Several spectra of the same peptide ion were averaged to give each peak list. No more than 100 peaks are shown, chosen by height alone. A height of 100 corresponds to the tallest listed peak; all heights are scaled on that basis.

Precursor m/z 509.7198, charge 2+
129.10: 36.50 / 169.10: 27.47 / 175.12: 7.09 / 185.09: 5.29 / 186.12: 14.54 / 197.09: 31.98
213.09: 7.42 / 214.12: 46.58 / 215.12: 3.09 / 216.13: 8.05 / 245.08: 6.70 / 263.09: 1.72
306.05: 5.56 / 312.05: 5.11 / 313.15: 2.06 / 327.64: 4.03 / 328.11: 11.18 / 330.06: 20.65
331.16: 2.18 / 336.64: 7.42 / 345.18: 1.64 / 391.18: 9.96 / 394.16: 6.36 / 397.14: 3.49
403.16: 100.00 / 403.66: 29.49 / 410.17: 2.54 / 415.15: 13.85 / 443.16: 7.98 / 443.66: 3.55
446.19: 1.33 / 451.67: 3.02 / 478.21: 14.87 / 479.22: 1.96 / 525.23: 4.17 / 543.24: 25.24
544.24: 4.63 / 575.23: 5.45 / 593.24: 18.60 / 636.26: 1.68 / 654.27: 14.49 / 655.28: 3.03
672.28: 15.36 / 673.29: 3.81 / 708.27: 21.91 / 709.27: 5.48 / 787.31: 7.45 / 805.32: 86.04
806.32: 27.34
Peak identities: 263.09 y2; 391.18 y3; 478.21 y4; 593.24 y5; 708.27 y6; 805.32 y7; 403.16 y7^2; 214.12 b2; 245.08 y2-18; 575.23 y5-18; 787.31 y7-18; 394.16 y7-18^2; 451.67 y8-17^2; 197.09 b2-17; 186.12 a2; 185.09 PD-28 internal; 213.09 PD internal; 216.13 SK internal; 313.15 DSK-18 internal; 328.11 PDD internal; 331.16 DSK internal; 345.18 SKE internal; 415.15 PDDS internal; 446.19 DDSK internal; 543.24 PDDSK internal; 672.28 PDDSKE internal; 215.12 b2+i; 403.66 y7^2+i; 479.22 y4+i; 544.24 PDDSK internal+i; 673.29 PDDSKE internal+i; 709.27 y6+i; 806.32 y7+i
Proposed peptide: VNPDDSKED
Posterior probability: 0.99
Next best: nothing close
Modifications: none
Molecular formula: C40H63N11O20
Calculated mass: 1017.4251 Da
Intensity explained: 78%
Bonds covered: 6 of 8
Protein's organism: Escherichia coli
Order taken from the database: V1-N2, E8-D9

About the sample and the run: Origin (species): Escherichia coli. Fragmentation type: HCD.